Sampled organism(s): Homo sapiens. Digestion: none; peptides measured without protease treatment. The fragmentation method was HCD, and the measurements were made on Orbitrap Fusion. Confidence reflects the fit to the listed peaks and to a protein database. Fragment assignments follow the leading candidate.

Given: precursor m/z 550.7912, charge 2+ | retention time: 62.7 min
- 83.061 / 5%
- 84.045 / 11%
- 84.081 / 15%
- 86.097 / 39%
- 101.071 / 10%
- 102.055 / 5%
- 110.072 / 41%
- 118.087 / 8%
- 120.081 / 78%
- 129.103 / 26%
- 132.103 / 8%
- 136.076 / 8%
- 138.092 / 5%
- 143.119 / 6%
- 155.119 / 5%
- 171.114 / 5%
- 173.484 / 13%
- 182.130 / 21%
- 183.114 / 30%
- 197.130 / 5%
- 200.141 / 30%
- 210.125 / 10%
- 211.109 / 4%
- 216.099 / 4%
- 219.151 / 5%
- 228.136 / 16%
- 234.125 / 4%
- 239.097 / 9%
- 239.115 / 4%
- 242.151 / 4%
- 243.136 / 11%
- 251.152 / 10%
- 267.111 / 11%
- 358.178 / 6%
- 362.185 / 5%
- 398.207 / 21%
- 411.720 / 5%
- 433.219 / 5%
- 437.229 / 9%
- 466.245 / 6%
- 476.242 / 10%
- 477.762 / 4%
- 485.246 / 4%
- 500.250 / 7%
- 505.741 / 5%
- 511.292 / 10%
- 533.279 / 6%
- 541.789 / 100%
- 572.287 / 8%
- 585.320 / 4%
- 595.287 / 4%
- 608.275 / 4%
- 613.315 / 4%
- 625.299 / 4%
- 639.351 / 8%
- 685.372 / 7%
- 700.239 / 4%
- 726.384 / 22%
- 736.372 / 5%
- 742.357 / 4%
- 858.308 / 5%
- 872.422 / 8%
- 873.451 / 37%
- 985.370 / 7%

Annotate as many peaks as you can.
84.045 imm. E-H2O; 86.097 imm. L/I; 101.071 a1; 102.055 imm. E; 110.072 imm. H; 120.081 imm. F; 132.103 y1; 200.141 a2; 210.125 b2-H2O; 211.109 b2-NH3; 216.099 int. SQ; 228.136 b2; 239.115 int. HE-CO; 242.151 int. QL; 243.136 y2-H2O; 251.152 int. LH; 267.111 int. HE; 358.178 b3-NH3; 398.207 y3; 411.720 b7-H2O²⁺; 437.229 y7²⁺; 466.245 int. SQLH; 476.242 b8-H2O²⁺; 477.762 y8-H2O²⁺; 485.246 b8²⁺; 511.292 y4; 541.789 p-H2O²⁺; 572.287 b5-H2O; 639.351 y5; 685.372 b6-H2O; 726.384 y6; 873.451 y7

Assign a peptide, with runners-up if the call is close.
QVFSQLHEL, probability 0.99

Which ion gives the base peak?
Ion: p-H2O²⁺. m/z: 541.789. Corresponds to the whole peptide after loss of water.